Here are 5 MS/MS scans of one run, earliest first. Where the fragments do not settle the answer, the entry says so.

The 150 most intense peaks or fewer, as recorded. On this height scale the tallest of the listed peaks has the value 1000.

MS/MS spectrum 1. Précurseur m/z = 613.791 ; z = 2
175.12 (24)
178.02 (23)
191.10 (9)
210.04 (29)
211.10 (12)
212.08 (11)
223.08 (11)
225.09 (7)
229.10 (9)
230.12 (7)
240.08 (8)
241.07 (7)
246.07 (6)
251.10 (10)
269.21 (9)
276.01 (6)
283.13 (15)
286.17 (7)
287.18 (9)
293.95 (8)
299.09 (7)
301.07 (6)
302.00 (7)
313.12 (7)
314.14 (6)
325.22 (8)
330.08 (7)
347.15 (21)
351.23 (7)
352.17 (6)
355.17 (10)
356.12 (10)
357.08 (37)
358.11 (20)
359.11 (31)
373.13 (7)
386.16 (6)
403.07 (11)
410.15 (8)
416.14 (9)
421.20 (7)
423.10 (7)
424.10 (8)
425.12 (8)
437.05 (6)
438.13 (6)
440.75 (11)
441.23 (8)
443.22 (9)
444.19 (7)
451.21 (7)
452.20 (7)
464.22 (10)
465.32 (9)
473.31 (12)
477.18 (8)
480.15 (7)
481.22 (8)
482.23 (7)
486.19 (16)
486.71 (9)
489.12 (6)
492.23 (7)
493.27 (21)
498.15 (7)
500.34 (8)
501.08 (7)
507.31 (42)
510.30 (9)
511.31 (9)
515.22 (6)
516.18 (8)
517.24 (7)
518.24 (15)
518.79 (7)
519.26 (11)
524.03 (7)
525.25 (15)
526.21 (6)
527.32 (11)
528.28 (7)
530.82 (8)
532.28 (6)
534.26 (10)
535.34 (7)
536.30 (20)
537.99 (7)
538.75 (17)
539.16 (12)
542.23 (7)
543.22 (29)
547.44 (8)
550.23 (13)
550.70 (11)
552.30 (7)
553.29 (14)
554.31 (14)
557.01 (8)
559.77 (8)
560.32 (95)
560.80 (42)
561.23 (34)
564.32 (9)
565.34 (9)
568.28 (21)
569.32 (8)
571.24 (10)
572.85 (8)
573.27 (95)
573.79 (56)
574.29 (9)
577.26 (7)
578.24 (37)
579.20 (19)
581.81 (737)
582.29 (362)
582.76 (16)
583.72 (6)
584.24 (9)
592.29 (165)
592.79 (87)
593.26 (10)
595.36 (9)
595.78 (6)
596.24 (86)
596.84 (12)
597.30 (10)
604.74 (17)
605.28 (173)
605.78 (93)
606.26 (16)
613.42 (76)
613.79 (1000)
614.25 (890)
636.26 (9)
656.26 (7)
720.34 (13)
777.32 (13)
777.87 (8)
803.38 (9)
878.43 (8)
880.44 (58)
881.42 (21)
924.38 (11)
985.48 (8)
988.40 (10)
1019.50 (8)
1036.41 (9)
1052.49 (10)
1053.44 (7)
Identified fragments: 175.12 [y1] | 507.31 [y4] | 880.44 [y7] | 347.15 [b2] | 573.27 [b4-H2O] | 881.42 [y7 isotope]
Proposed sequence: (+43.01)-M(+15.99)RPFEGFQR, tentative

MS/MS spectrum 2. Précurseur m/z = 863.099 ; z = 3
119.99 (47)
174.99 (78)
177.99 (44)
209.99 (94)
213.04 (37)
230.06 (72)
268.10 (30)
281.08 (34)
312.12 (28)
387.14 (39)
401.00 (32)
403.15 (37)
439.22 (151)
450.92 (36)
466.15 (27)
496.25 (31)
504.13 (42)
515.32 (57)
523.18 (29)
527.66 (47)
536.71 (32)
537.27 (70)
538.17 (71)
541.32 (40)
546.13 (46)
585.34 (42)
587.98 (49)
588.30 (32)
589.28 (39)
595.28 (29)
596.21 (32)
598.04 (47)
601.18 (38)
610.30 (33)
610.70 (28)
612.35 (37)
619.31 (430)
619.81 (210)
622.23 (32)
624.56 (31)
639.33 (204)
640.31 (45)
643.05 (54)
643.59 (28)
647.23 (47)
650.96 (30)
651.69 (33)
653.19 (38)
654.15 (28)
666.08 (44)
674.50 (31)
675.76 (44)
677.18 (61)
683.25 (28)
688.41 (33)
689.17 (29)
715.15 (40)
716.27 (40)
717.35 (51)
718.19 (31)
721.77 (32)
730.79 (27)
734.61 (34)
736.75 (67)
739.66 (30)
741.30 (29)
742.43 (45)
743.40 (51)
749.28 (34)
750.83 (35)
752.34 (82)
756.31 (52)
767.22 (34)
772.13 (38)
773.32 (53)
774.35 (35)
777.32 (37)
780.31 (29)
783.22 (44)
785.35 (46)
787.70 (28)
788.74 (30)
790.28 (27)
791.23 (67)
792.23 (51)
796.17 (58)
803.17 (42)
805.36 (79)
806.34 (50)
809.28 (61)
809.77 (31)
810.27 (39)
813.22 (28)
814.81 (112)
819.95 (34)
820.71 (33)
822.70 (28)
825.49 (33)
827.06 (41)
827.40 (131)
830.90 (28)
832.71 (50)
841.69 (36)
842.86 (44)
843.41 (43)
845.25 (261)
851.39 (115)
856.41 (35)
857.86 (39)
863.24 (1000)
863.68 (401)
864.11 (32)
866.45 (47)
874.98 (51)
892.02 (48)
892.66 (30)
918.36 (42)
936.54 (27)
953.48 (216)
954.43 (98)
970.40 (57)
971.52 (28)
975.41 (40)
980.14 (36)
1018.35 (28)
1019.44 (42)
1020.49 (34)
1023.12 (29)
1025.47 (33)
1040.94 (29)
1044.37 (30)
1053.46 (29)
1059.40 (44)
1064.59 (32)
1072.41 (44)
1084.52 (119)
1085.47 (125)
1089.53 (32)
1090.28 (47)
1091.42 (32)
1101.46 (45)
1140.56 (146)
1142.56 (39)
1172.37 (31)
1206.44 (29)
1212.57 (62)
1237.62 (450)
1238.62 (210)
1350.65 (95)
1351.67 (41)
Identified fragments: 174.99 [y1] | 387.14 [y3] | 515.32 [y4] | 756.31 [y6] | 843.41 [y7] | 1140.56 [y10] | 1237.62 [y11] | 749.28 [y13++] | 892.02 [y16++] | 1084.52 [y20++] | 677.18 [b5] | 805.36 [b7] | 773.32 [b14++] | 825.49 [y7-H2O] | 1025.47 [y9-H2O] | 1072.41 [b10-H2O] | 777.32 [a7] | 975.41 [a9] | 619.31 [y11++ or b11++] | 1350.65 [b12 or y12] | 119.99 [immonium F] | 806.34 [b7 isotope] | 1238.62 [y11 isotope]
Proposed sequence: (+43.01)-TEM(+15.99)KQGAPTSFLPPEASQLKPDR, leaning

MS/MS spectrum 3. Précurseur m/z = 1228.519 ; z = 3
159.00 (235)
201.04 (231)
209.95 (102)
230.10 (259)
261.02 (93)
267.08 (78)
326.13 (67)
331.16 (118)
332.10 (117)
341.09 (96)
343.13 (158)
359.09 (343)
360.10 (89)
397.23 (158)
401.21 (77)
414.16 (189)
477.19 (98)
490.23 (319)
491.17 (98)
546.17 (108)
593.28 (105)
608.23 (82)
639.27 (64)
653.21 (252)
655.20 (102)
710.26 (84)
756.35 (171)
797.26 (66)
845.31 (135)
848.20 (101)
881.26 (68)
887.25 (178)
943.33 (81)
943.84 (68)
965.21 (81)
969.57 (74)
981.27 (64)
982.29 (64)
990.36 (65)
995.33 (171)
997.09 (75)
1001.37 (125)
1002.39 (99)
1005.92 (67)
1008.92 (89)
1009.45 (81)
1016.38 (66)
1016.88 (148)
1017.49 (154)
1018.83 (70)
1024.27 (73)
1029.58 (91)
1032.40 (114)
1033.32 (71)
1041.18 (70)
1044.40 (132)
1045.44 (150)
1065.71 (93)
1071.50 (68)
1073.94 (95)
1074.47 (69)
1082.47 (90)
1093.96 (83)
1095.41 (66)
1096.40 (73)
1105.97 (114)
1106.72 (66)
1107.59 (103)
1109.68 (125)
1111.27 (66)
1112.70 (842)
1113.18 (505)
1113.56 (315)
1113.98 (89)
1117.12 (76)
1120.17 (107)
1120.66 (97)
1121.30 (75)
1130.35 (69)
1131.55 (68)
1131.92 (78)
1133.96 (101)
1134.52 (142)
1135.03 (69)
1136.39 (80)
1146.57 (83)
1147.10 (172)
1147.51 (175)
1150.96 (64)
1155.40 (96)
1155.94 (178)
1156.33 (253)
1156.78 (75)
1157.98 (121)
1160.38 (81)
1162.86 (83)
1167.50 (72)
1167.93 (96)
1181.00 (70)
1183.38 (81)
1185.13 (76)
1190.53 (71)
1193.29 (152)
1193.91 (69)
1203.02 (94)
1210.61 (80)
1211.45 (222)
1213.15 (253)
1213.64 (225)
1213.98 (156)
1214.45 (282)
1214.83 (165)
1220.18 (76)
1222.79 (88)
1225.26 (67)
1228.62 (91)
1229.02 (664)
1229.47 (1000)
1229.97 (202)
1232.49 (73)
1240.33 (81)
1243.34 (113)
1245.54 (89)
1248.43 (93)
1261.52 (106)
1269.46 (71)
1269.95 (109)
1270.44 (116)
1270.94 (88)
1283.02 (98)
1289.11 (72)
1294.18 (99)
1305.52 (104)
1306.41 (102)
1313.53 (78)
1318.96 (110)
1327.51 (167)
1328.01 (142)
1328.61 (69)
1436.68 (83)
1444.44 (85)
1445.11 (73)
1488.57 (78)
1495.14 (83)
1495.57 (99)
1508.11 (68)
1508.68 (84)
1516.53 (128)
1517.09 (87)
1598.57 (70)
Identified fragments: 343.13 [y3] | 593.28 [y5] | 756.35 [y6] | 1044.40 [y8] | 1016.38 [y15++] | 1073.94 [y16++] | 1155.40 [y17++] | 1213.15 [y18++] | 1269.46 [y19++] | 159.00 [b2] | 230.10 [b3] | 359.09 [b4] | 490.23 [b5] | 653.21 [b6] | 710.26 [b7] | 797.26 [b8] | 326.13 [y3-NH3] | 1305.52 [y10-NH3] | 341.09 [b4-H2O] | 331.16 [a4] | 360.10 [b4 isotope] | 491.17 [b5 isotope] | 1306.41 [y10-NH3 isotope]
Proposed sequence: SAAEMYGSSFDLDYDFQRDYYDR(+0.98)MYSYPAR, leaning; else SAAEMYGSSFDLDYDFQR(+0.98)DYYDRMYSYPAR, doubtful
The fragments leave the site open.
Organism: Homo sapiens

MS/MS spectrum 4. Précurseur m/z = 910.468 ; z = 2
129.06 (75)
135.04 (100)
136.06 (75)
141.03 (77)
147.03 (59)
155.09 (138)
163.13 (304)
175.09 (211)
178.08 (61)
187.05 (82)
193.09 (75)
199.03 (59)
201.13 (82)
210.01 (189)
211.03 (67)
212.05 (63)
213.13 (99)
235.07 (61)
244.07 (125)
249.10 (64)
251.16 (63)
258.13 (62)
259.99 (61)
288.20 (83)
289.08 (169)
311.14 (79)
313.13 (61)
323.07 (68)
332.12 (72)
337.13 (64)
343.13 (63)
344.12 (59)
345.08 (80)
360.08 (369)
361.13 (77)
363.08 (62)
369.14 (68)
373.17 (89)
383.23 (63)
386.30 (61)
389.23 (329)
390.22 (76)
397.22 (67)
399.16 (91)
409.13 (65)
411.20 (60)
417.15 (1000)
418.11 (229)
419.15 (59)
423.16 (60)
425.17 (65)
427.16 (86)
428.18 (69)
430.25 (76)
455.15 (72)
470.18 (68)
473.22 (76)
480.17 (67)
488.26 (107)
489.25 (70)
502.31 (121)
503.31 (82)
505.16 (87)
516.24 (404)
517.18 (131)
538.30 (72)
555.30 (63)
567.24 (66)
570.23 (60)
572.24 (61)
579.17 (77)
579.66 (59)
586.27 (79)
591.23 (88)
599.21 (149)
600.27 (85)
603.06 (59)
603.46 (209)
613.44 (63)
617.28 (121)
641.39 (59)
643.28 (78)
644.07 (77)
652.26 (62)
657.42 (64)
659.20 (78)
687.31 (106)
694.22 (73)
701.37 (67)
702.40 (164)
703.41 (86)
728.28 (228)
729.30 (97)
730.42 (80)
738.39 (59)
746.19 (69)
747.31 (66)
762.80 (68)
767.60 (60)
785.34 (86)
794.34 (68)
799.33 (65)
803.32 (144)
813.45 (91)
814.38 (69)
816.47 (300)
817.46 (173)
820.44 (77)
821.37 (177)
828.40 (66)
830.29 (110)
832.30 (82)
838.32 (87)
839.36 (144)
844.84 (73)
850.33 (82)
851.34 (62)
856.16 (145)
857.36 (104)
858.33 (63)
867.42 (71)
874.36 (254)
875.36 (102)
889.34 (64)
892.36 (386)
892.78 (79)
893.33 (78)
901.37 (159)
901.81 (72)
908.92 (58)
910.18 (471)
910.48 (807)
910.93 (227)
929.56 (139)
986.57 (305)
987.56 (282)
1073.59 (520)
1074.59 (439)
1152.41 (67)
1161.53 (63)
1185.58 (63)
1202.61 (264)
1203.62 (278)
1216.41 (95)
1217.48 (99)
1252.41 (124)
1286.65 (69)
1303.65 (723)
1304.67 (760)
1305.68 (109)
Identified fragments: 288.20 [y2] | 389.23 [y3] | 502.31 [y4] | 603.46 [y5] | 702.40 [y6] | 816.47 [y7] | 929.56 [y8] | 986.57 [y9] | 1073.59 [y10] | 1202.61 [y11] | 1303.65 [y12] | 361.13 [b3] | 418.11 [b4] | 517.18 [b5] | 747.31 [b7] | 1217.48 [b12] | 1185.58 [y11-NH3] | 1286.65 [y12-NH3] | 343.13 [b3-H2O] | 147.03 [a1] | 175.09 [y1 or b1] | 901.37 [p-H2O++] | 419.15 [b4 isotope] | 703.41 [y6 isotope] | 817.46 [y7 isotope] | 1074.59 [y10 isotope]
Proposed sequence: (+43.01)-MDAGVTESGLNVTLTIR, leaning

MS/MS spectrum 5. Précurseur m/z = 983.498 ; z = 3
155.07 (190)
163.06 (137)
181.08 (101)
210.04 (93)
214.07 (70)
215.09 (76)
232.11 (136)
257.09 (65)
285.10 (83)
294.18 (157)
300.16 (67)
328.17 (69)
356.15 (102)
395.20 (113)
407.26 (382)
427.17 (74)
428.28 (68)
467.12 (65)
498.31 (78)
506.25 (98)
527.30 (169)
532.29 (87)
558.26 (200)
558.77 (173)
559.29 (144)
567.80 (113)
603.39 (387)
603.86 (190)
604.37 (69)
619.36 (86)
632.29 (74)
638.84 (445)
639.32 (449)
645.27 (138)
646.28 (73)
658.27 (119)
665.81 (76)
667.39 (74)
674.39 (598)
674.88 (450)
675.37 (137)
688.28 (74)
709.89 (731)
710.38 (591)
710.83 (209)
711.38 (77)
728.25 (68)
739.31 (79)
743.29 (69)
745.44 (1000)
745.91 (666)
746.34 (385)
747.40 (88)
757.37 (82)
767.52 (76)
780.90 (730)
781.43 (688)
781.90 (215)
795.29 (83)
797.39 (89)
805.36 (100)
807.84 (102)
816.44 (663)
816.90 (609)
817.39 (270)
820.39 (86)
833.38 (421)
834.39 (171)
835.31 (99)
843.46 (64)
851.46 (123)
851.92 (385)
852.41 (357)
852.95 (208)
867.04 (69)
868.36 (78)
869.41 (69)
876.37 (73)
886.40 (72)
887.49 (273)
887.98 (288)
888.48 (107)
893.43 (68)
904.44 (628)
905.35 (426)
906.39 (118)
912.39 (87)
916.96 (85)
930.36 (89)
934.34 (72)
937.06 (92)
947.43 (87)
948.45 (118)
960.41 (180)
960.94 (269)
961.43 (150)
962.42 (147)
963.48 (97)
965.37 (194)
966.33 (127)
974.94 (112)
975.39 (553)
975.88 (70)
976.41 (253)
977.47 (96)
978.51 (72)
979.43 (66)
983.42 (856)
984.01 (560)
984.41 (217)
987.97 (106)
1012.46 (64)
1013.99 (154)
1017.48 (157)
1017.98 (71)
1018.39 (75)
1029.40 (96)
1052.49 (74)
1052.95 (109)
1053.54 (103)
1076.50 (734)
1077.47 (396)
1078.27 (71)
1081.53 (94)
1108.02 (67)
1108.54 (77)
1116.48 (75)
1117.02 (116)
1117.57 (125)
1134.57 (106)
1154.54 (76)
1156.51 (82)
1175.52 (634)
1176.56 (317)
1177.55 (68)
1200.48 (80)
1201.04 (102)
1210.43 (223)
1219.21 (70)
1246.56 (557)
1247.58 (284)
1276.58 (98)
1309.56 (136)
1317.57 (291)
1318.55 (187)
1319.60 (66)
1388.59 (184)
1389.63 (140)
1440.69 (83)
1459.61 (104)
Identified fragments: 232.11 [y2] | 395.20 [y3] | 558.26 [y4] | 645.27 [y5] | 746.34 [y6] | 833.38 [y7] | 904.44 [y8] | 975.39 [y9] | 1076.50 [y10] | 1175.52 [y11] | 1246.56 [y12] | 1317.57 [y13] | 1388.59 [y14] | 1459.61 [y15] | 1029.40 [y23++] | 181.08 [b1] | 294.18 [b2] | 407.26 [b3] | 820.39 [b8] | 532.29 [b11++] | 1134.57 [b12] | 567.80 [b12++] | 603.39 [b13++] | 1276.58 [b14] | 639.32 [b14++] | 709.89 [b16++] | 745.44 [b17++] | 780.90 [b18++] | 816.44 [b19++] | 851.92 [b20++] | 887.49 [b21++] | 937.06 [b22++] | 987.97 [b23++] | 214.07 [y2-H2O] | 215.09 [y2-NH3] | 728.25 [y6-H2O] | 886.40 [y8-H2O] | 1116.48 [b12-H2O] | 1013.99 [b24-H2O++] | 674.39 [b15++ or b6-H2O] | 646.28 [y5 isotope] | 747.40 [y6 isotope] | 834.39 [y7 isotope] | 905.35 [y8 isotope] | 1077.47 [y10 isotope] | 1176.56 [y11 isotope] | 1247.58 [y12 isotope] | 1318.55 [y13 isotope] | 1389.63 [y14 isotope]
Proposed sequence: (+43.01)-HLLPTSGAAATAAAAAAAAAAVTAASTSYYGR, tentative

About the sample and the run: Biological source: Homo sapiens. Protein cleavage by trypsin. Acquisition: HCD on Orbitrap Fusion Lumos. The fragment scans are low resolution (about ±0.5 m/z).